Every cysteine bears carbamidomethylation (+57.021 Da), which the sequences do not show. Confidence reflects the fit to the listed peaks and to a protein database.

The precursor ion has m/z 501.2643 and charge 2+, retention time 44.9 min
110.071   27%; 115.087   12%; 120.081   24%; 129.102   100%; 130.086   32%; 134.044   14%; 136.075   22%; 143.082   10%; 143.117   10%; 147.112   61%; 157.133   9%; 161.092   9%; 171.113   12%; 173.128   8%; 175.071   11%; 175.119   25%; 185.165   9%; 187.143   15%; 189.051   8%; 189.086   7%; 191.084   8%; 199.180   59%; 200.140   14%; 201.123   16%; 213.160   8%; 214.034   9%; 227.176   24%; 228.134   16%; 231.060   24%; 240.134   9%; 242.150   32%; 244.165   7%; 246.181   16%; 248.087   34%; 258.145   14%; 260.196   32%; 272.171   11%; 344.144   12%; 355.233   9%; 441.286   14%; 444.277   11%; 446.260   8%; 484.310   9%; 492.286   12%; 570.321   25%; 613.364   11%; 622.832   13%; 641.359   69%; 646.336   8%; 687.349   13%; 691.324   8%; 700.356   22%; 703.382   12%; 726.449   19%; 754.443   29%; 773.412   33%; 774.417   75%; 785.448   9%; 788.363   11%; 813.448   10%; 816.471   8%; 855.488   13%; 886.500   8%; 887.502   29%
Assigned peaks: 134.044 y1 +D | 248.087 y2 +N | 570.321 b6 | 641.359 b7 +A | 754.443 b8 +L | 231.060 y2-NH3 | 344.144 y3-NH3 | 240.134 b3-NH3 | 613.364 a7 | 726.449 a8
Putative peptide: KGAAIEALND (confident, 99%)
Modified residues: none
Formula: C42H72N12O16
Monoisotopic mass: 1000.5189 Da
Explained intensity: 20%
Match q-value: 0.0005
Termini: one end was not made by the enzyme
Stretches of unproven order: K1-E6

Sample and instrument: The sample material stems from Cricetulus griseus. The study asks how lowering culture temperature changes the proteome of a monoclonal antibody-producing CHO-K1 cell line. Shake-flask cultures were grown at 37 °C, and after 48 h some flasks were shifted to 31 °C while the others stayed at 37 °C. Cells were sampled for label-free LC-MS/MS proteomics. Conditions of this sample: strain: CHO-K1 (monoclonal antibody producing); material: cells; medium: SFM-II; treatment: temperature shift to 31 °C. Peptides were produced with trypsin as the protease. Peptides were fragmented with HCD and the spectra were recorded on Orbitrap Eclipse.